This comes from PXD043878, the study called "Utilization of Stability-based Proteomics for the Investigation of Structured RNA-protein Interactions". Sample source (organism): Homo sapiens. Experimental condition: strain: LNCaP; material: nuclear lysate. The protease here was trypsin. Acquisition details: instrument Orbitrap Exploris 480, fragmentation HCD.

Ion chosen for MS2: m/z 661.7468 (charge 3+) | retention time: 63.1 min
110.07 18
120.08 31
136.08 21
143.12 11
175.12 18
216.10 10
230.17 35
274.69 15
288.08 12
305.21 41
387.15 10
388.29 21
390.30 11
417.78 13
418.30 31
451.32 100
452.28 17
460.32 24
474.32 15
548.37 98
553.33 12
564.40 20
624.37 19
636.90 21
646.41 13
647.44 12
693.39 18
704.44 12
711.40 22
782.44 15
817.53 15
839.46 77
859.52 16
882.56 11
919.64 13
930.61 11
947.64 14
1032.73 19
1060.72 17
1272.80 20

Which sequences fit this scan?
1. [TMTpro]-IRFLILPDM[Oxidation]LK[TMTpro] | secure

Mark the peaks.
| m/z | ion |
|---|---|
| 451.32 | y1 |
| 564.40 | y2 |
| 418.30 | b1 |
| 417.78 | b4++ |
| 947.64 | b5 |
| 474.32 | b5++ |
| 1060.72 | b6 |
| 1272.80 | b8 |
| 636.90 | b8++ |
| 647.44 | y3-CH4SO |
| 859.52 | y5-CH4SO |
| 704.44 | b3-NH3 |
| 817.53 | b4-NH3 |
| 930.61 | b5-NH3 |
| 390.30 | a1 |
| 919.64 | a5 |
| 1032.73 | a6 |
| 120.08 | immonium F |
| 305.21 | intact tag |

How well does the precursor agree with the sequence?
Compared with the calculated m/z (661.7489), the error amounts to -3.1 ppm.

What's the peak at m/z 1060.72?
The ion b6 gives the peak at m/z 1060.72; it corresponds to the first 6 residues (IRFLIL), charge 1+.

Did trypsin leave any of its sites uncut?
1 skipped, after R2.